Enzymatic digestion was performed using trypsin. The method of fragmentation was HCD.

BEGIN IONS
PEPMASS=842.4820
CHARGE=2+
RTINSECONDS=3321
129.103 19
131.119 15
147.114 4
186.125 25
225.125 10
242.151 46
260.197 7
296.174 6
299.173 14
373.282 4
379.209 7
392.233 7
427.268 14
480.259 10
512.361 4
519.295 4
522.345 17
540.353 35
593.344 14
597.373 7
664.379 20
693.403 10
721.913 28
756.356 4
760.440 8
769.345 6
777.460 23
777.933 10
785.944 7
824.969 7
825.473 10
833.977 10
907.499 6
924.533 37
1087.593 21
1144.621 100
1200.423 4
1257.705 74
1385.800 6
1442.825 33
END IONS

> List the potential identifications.
LQGKLGYFLALTGFR (very strong, 99%)

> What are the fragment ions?
1144.62 y10; 1257.71 y11; 242.15 b2; 924.53 y8; 540.35 b5; 1442.83 y13; 721.91 y13++; 186.13 internal GK; 777.46 y7; 1087.59 y9; 664.38 y6; 522.35 b5-H2O; 299.17 b3; 593.34 y5; 427.27 b4; 225.13 b2-NH3; 833.98 p-NH3++; 693.40 y12++; 480.26 y4; 760.44 b7; 597.37 b6; 785.94 y14++; 379.21 y3; 1385.80 y12; 907.50 b8; 512.36 a5

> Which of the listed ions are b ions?
b2, b3, b4, b5, b6, b7 and b8.

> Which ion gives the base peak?
m/z 1144.621 = y10; the last 10 residues (GYFLALTGFR), charge 1+.

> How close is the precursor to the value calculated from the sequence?
Calculation gives m/z 842.4827, hence an error of -0.8 ppm.

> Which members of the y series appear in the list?
y3, y4, y5, y6, y7, y8, y9, y10, y11, y12, y13 and y14.